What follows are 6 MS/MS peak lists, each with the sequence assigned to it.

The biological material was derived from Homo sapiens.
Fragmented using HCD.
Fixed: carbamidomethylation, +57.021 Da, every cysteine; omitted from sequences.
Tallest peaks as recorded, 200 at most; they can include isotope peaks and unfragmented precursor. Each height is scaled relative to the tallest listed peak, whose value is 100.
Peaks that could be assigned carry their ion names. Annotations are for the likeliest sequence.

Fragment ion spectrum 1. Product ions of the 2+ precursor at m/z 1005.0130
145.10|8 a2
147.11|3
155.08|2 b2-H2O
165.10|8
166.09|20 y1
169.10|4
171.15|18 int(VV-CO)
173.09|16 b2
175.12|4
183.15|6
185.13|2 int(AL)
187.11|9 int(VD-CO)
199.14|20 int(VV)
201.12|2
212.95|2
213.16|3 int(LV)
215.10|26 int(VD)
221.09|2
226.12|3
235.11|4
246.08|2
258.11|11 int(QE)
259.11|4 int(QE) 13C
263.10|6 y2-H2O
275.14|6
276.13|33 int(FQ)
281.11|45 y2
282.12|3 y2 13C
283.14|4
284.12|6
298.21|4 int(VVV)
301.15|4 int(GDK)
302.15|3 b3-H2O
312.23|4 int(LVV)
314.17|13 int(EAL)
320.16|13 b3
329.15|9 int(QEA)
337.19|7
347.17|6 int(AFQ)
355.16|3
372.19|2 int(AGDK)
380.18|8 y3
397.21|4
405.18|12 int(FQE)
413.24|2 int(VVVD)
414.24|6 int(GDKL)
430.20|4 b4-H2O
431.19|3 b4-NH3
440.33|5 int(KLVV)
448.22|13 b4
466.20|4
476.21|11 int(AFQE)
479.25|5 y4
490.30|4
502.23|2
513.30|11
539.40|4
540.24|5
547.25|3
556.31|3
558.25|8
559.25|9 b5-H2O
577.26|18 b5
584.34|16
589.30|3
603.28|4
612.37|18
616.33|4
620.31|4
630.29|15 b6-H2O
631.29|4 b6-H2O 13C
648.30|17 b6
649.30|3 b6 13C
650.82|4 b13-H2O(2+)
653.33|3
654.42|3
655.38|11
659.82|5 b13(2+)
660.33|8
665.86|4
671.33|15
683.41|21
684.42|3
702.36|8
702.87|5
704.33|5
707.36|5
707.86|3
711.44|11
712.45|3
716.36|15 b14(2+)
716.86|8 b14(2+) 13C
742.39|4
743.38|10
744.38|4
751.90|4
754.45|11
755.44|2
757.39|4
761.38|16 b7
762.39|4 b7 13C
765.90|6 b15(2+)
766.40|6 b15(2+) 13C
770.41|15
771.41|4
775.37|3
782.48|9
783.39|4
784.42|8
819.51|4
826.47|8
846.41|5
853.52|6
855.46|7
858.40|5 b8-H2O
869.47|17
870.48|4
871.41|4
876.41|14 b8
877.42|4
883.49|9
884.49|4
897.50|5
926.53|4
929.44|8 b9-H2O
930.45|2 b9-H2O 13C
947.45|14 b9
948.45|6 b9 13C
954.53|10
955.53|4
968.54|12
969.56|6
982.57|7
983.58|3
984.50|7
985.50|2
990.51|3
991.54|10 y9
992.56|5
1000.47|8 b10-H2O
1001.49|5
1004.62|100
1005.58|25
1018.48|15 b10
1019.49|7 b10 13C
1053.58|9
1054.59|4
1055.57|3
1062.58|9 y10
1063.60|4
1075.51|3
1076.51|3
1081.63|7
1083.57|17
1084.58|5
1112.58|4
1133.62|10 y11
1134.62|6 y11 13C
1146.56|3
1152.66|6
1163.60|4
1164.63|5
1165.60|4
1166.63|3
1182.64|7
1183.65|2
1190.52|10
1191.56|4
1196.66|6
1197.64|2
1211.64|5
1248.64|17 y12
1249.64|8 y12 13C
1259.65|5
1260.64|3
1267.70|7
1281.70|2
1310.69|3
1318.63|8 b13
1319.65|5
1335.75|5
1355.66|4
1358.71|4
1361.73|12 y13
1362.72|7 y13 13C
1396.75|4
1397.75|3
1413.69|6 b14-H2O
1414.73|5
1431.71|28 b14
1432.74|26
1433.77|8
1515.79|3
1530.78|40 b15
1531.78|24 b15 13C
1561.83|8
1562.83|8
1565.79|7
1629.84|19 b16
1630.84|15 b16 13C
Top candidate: TAFQEALDAAGDKLVVVDF
Probability: 99%
Runners-up: -
Molecular formula: C91H141N21O30
Precursor mass error: -1.9 ppm
Precursor neutral mass: 2008.011 Da
Order taken from the database: T1-A2, G11-K13

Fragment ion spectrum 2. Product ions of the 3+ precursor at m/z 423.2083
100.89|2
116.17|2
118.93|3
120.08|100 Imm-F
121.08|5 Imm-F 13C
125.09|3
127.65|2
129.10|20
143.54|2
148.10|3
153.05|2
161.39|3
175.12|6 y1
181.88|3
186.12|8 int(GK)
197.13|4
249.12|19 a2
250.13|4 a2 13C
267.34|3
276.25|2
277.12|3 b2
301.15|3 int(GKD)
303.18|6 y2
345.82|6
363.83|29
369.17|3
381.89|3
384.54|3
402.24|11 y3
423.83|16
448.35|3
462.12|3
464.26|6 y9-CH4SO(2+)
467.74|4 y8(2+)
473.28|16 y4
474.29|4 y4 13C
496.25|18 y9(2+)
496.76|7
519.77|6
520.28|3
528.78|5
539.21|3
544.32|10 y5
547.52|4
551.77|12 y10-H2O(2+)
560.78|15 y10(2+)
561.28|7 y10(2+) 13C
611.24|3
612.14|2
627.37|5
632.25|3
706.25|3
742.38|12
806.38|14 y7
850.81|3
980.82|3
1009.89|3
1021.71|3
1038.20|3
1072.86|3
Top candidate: FEGKDM[Oxidation]AAVQR
Probability: 99%
Runners-up: -
Molecular formula: C53H86N16O18S
Precursor mass error: +0.3 ppm
Precursor neutral mass: 1266.603 Da
Order taken from the database: D5-M6

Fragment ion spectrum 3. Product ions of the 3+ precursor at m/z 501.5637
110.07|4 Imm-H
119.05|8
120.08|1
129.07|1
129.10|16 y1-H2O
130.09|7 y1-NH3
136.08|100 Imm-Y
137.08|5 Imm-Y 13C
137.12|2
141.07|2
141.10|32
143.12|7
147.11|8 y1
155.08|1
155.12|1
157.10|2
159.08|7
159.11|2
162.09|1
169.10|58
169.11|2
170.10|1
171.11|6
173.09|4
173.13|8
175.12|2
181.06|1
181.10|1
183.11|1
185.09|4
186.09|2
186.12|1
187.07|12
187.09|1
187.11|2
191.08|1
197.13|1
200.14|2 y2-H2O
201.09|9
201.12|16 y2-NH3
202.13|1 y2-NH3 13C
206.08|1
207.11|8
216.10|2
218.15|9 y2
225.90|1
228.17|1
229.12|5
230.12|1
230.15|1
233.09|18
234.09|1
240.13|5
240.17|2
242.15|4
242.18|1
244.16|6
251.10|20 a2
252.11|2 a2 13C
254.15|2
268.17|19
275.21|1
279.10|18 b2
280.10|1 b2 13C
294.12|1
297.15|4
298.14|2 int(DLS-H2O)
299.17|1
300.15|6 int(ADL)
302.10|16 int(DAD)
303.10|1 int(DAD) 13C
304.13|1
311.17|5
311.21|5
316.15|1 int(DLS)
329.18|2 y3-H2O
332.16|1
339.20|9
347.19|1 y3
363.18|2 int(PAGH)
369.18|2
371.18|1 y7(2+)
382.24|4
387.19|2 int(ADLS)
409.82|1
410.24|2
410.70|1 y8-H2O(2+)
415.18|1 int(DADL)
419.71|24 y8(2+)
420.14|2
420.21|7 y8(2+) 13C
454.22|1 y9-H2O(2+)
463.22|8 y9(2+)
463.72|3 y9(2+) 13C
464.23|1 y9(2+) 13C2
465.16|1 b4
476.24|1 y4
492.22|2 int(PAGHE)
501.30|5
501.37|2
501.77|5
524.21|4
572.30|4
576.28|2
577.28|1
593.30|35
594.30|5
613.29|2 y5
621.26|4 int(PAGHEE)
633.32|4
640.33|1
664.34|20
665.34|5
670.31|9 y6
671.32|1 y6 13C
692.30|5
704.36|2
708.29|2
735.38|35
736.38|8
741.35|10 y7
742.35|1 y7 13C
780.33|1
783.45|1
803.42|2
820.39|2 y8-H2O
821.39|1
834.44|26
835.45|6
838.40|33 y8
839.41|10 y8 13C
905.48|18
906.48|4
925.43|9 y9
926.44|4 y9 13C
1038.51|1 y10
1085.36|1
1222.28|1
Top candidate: YDADLSPAGHEEAK
Probability: 99%
Runners-up: -
Molecular formula: C64H95N17O25
Precursor mass error: +0.5 ppm
Precursor neutral mass: 1501.669 Da
Order taken from the database: Y1-D2, A3-D4

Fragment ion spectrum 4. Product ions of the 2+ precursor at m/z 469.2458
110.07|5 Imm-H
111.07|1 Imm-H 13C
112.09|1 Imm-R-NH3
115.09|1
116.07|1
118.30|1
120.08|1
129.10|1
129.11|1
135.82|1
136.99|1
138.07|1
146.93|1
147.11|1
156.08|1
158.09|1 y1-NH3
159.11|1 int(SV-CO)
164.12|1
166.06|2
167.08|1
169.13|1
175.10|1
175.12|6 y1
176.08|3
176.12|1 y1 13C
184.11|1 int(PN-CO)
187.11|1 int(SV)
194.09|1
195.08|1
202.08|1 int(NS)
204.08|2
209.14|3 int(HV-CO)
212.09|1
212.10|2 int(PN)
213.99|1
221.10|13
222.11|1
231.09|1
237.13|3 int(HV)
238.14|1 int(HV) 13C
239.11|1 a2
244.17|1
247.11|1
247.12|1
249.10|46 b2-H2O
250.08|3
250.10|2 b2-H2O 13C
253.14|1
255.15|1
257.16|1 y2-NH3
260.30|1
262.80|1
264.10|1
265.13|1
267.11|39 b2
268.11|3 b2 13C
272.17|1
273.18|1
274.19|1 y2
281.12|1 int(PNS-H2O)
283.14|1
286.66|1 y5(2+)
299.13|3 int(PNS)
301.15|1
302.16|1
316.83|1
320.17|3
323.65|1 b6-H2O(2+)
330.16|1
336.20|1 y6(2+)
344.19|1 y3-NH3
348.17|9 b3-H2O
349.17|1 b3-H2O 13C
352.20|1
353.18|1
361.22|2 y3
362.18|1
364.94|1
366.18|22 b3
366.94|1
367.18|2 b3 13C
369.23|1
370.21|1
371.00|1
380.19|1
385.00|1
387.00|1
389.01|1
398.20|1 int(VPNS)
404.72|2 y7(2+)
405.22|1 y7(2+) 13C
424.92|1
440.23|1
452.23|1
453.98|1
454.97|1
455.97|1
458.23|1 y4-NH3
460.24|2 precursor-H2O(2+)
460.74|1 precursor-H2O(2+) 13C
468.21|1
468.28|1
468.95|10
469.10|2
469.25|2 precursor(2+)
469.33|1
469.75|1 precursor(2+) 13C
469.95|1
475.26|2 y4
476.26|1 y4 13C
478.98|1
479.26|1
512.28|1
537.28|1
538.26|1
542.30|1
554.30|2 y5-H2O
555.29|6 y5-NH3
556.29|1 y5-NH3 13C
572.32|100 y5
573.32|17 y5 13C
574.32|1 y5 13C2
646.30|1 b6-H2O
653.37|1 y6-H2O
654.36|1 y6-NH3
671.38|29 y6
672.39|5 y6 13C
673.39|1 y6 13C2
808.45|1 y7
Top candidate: EHVPNSVR
Probability: 99%
Runners-up: -
Molecular formula: C39H64N14O13
Precursor mass error: -0.7 ppm
Precursor neutral mass: 936.477 Da
Order taken from the database: none

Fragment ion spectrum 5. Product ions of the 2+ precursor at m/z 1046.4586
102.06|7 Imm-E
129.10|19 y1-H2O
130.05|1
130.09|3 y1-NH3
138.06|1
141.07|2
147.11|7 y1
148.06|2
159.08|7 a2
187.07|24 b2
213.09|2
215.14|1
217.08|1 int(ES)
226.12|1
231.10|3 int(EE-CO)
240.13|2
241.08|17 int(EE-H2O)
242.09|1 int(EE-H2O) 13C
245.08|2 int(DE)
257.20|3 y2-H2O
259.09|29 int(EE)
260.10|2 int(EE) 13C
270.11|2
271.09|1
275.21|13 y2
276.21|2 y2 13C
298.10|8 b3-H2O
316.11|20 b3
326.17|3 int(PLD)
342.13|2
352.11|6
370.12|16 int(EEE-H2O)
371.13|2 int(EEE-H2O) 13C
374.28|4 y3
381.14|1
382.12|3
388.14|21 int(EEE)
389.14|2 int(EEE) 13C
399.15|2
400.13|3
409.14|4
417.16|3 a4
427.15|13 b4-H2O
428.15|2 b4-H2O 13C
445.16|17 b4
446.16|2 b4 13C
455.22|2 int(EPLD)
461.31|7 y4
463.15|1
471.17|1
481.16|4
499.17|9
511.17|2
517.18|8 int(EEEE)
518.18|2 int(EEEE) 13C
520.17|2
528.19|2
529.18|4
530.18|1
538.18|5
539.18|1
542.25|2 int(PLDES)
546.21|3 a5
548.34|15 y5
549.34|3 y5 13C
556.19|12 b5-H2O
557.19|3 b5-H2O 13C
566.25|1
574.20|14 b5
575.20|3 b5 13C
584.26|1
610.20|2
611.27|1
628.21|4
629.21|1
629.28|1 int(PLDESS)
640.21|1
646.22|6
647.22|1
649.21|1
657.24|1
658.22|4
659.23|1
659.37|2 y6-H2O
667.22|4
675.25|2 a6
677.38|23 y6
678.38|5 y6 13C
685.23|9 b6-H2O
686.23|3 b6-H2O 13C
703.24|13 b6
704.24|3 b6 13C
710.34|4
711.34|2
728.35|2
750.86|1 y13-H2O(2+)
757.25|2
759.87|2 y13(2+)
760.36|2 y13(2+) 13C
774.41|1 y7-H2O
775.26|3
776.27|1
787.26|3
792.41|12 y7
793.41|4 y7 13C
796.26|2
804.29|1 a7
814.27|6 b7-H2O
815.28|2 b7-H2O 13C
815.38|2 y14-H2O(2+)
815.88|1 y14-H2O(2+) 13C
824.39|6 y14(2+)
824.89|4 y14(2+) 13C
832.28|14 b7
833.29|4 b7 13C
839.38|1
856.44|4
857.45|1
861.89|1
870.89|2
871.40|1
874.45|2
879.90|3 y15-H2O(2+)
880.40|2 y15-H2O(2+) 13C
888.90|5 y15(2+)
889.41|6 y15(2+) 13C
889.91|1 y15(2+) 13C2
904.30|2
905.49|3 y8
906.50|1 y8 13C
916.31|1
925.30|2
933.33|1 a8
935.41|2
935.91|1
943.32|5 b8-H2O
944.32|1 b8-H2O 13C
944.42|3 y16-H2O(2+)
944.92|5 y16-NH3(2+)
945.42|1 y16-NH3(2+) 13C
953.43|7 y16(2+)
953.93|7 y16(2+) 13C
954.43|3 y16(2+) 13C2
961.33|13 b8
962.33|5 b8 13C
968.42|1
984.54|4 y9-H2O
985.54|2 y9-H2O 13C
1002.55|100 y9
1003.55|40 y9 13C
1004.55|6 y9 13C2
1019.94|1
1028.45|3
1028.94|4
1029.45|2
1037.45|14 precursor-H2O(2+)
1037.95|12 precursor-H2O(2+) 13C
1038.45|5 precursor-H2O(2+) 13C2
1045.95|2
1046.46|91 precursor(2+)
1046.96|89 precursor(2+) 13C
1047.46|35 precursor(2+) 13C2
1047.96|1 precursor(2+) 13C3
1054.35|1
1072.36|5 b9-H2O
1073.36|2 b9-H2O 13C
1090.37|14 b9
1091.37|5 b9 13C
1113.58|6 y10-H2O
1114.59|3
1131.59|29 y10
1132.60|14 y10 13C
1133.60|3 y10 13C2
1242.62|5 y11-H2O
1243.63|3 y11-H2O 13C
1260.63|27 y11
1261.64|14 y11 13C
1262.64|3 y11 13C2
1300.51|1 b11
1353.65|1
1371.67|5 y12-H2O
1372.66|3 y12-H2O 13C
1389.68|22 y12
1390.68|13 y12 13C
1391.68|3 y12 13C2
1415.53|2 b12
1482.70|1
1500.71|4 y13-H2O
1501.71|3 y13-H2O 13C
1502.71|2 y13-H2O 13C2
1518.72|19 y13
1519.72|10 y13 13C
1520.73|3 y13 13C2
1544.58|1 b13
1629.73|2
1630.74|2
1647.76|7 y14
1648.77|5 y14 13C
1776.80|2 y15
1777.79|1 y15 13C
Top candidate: GEEEEEEEEPLDESSVKK
Probability: 99%
Runners-up: -
Molecular formula: C85H134N20O41
Precursor mass error: +0.5 ppm
Precursor neutral mass: 2090.903 Da
Order taken from the database: G1-E2

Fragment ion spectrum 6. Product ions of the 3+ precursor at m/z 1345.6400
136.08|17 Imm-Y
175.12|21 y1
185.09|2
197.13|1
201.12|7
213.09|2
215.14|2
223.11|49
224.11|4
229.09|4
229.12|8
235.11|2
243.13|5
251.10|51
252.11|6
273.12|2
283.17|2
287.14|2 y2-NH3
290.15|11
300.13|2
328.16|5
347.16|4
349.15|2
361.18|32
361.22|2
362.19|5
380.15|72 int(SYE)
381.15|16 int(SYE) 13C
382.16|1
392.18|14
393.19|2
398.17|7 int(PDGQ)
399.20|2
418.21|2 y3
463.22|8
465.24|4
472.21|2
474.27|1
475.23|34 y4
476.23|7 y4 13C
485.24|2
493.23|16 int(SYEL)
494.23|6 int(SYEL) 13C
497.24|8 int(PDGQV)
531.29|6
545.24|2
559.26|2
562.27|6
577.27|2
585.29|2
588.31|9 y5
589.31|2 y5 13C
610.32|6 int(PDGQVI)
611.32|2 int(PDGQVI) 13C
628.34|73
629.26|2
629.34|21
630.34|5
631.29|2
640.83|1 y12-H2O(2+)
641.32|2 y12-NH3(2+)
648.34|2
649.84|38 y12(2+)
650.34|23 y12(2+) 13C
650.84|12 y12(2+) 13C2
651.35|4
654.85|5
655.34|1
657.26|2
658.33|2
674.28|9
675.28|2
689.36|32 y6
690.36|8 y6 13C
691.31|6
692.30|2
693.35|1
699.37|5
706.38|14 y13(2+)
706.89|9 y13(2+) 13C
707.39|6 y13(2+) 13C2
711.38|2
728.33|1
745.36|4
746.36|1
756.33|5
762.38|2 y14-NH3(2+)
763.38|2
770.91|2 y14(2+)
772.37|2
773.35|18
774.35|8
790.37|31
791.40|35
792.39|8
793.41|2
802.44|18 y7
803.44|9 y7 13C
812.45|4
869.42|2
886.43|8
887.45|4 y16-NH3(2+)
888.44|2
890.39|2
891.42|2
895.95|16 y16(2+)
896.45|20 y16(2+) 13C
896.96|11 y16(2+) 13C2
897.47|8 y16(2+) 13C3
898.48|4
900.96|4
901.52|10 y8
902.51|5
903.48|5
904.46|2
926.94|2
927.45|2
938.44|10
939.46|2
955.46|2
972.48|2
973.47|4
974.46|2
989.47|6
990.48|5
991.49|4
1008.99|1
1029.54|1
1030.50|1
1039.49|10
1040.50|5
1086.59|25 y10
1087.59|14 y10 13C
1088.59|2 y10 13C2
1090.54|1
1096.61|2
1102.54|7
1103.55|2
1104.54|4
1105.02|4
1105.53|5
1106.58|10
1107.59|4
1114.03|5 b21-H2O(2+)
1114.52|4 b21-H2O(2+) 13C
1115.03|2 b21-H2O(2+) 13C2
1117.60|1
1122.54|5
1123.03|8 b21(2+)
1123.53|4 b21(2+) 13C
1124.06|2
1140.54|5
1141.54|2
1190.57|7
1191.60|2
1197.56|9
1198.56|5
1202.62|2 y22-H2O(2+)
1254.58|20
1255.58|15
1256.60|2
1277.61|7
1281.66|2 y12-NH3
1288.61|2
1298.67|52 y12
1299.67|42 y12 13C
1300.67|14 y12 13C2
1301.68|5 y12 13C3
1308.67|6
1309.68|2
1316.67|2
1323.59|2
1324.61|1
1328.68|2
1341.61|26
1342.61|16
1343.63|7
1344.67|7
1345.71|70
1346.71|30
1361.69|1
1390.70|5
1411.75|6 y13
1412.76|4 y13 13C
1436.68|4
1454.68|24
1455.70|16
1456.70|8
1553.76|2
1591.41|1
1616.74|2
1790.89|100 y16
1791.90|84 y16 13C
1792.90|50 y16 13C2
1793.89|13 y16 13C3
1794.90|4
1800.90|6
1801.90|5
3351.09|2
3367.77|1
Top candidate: YVALDFENEMATAASSSSLEKSYELPDGQVITIGNER
Probability: 90%
Runners-up: -
Molecular formula: C174H272N44O64S
Precursor mass error: -3.0 ppm
Precursor neutral mass: 4033.898 Da
Order taken from the database: Y1-K21, S22-Y23, P26-D27, G28-Q29, N35-E36